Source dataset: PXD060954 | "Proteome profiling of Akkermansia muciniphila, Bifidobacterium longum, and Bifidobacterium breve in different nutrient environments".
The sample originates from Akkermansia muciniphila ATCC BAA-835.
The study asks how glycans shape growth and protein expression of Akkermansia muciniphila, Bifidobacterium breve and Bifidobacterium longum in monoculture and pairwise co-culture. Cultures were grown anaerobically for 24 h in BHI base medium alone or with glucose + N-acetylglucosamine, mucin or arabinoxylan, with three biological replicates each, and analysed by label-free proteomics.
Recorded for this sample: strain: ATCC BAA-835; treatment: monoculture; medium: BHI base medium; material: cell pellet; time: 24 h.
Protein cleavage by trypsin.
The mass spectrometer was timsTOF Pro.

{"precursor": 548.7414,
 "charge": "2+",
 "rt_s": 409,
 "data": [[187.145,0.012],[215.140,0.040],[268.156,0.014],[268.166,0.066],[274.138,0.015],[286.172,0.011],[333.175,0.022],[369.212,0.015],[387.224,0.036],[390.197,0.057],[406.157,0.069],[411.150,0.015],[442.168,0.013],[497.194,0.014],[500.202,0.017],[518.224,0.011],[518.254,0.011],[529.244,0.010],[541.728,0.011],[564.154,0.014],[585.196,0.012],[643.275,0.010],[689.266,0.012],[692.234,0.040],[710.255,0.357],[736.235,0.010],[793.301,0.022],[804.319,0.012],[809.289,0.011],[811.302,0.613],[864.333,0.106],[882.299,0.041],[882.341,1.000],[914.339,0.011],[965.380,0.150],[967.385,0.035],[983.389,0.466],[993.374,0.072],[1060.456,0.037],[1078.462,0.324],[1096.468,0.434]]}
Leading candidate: LTATC(cam)C(cam)GGEK
Chance of being right: 0.99
Mods: carbamidomethylation on C5 and carbamidomethylation on C6
Theoretical neutral mass: 1095.4689 Da
Error: -0.6 ppm
Intensity explained: 83%
Protein match: Phosphoribosylformylglycinamidine synthase subunit PurL (purL, B2UP02)
Position in protein: 770-779
Taxon: Akkermansia muciniphila
Precursor neutral mass: 1095.468 Da
Residues whose order the peaks leave open: G8-K10
Ions assigned: 187.145 is a2 | 215.140 is b2 | 268.166 is b3-H2O | 274.138 is internal TAT | 286.172 is b3 | 333.175 is y3 | 369.212 is b4-H2O | 387.224 is b4 | 390.197 is y4 | 406.157 is y7(2+) | 529.244 is b5-H2O | 689.266 is b6-H2O | 710.255 is y6 | 793.301 is y7-H2O | 811.302 is y7 | 864.333 is y8-H2O | 882.341 is y8 | 965.380 is y9-H2O | 983.389 is y9 | 1096.468 is prec